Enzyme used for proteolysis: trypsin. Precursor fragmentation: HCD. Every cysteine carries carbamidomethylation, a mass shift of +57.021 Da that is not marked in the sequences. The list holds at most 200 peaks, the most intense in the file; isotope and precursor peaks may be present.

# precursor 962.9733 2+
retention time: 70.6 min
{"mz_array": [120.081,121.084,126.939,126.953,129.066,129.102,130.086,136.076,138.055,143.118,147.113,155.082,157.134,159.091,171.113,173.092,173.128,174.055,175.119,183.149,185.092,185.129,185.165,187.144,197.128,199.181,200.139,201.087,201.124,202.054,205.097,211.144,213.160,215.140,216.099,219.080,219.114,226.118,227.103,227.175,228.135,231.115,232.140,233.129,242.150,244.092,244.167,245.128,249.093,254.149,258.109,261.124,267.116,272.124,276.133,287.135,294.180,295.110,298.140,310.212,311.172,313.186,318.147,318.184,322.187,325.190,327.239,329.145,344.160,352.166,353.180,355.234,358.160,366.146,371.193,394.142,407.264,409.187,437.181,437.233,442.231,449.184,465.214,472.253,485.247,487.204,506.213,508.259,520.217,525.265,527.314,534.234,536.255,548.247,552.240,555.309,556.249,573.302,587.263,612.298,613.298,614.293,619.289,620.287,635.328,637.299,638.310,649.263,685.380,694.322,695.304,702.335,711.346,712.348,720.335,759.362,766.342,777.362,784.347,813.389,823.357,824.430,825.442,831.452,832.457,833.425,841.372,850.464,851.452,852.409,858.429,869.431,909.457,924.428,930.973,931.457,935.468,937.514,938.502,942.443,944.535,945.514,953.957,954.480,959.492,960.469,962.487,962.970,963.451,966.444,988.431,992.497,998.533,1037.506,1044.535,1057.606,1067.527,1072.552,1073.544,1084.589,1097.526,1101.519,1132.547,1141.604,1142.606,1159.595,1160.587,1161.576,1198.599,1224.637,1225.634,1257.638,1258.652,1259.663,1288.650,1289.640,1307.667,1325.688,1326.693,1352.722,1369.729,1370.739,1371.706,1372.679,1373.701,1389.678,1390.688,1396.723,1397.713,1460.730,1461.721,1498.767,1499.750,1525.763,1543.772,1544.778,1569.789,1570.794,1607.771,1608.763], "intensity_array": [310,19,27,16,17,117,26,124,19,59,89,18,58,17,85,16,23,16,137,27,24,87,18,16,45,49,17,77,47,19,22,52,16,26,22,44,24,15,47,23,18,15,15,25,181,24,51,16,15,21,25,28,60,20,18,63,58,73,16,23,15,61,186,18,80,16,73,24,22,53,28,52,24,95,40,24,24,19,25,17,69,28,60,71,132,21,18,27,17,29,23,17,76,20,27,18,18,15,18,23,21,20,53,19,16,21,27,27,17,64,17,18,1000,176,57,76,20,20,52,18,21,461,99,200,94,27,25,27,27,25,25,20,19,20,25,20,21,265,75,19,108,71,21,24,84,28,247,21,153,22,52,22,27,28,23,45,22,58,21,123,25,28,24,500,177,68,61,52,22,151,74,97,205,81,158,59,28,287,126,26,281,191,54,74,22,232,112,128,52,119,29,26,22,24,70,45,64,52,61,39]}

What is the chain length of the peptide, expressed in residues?
16 residues in total.

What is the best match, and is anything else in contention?
VAM(+15.99)FATM(+15.99)GFILPEYFR (0.99)

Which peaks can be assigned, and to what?
m/z 175.119: y1 +R
m/z 322.187: y2 +F
m/z 485.247: y3 +Y
m/z 614.293: y4 +E
m/z 711.346: y5 +P
m/z 824.430: y6 +L
m/z 937.514: y7 +I
m/z 1084.589: y8 +F
m/z 1141.604: y9 +G
m/z 1288.650: y10 +M(+15.99)
m/z 1389.678: y11 +T
m/z 1460.730: y12 +A
m/z 1607.771: y13 +F
m/z 171.113: b2 +VA
m/z 318.147: b3 +M(+15.99)
m/z 465.214: b4 +F
m/z 536.255: b5 +A
m/z 637.299: b6 +T
m/z 784.347: b7 +M(+15.99)
m/z 841.372: b8 +G
m/z 988.431: b9 +F
m/z 1101.519: b10 +I
m/z 694.322: y5-NH3
m/z 1224.637: y10-CH4SO
m/z 1325.688: y11-CH4SO
m/z 1372.679: y11-NH3
m/z 1396.723: y12-CH4SO
m/z 254.149: b3-CH4SO
m/z 472.253: b5-CH4SO
m/z 573.302: b6-CH4SO
m/z 619.289: b6-H2O
m/z 720.335: b7-CH4SO
m/z 777.362: b8-CH4SO
m/z 823.357: b8-H2O
m/z 924.428: b9-CH4SO
m/z 1037.506: b10-CH4SO
m/z 143.118: a2
m/z 508.259: a5
m/z 930.973: parent-CH4SO^2
m/z 953.957: parent-H2O^2
m/z 962.970: parent^2
m/z 155.082: internal-AT-H2O
m/z 173.092: internal-AT
m/z 183.149: internal-LP-CO
m/z 199.181: internal-IL-CO
m/z 205.097: internal-GF
m/z 211.144: internal-LP
m/z 219.080: internal-AM(+15.99)
m/z 219.114: internal-FA
m/z 227.103: internal-PE
m/z 227.175: internal-IL
m/z 249.093: internal-TM(+15.99)
m/z 267.116: internal-M(+15.99)F-CO
m/z 295.110: internal-M(+15.99)F
m/z 318.184: internal-GFI
m/z 366.146: internal-AM(+15.99)F
m/z 120.081: Imm-F
m/z 136.076: Imm-Y
m/z 121.084: Imm-F M+1
m/z 620.287: b6-H2O M+1
m/z 712.348: y5 M+1
m/z 1142.606: y9 M+1
m/z 1225.634: y10-CH4SO M+1
m/z 1326.693: y11-CH4SO M+1
m/z 1390.688: y11 M+1
m/z 1461.721: y12 M+1
m/z 1608.763: y13 M+1

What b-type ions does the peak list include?
b2, b3, b4, b5, b6, b7, b8, b9 and b10.

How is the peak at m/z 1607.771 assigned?
Assignment for m/z 1607.771: y13, i.e. the last 13 residues (FATMGFILPEYFR), charge 1+.

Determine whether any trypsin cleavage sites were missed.
None present.